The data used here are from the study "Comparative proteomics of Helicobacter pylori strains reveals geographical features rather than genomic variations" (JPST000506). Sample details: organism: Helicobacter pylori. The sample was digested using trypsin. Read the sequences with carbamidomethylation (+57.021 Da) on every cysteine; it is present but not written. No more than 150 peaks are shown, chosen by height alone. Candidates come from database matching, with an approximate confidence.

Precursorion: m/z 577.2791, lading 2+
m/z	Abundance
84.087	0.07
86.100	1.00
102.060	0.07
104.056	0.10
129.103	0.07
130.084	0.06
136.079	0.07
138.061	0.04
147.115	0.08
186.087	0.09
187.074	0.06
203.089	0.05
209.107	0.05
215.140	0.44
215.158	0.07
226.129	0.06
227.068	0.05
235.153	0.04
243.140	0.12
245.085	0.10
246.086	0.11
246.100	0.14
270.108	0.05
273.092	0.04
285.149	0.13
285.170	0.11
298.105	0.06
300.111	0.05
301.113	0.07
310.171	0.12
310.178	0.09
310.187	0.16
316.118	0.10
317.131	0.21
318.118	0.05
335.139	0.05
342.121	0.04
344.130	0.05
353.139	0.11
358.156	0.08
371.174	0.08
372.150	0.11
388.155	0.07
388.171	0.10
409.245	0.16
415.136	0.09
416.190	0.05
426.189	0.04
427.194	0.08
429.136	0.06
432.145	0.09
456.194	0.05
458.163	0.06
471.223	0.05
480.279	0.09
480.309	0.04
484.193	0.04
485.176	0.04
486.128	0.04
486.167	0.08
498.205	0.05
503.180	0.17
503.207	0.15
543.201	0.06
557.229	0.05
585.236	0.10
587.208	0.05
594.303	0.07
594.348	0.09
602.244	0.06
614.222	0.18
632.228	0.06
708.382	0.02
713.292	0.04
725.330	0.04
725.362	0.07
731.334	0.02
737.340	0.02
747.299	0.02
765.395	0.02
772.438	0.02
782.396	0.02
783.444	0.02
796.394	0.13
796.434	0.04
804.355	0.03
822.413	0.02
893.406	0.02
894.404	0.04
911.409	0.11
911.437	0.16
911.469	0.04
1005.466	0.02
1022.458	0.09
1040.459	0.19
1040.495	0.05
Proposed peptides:
1. IEDAMNAVYK, probability 0.99
Mods: none
Calculated mass: 1152.5485 Da
Bond coverage: 8 of 9
Neutral mass: 1152.544 Da
Stretches of unproven order: M5-N6
Peak assignments: 129.10 = y(1)-H2O, 130.08 = y(1)-NH3, 136.08 = imm(Y), 147.12 = y(1), 215.14 = a(2), 310.18 = y(2), 358.16 = b(3), 409.25 = y(3), 480.28 = y(4), 725.36 = y(6), 796.39 = y(7), 893.41 = y(8)-H2O, 894.40 = y(8)-NH3, 911.44 = y(8), 1022.46 = y(9)-H2O, 1040.46 = y(9)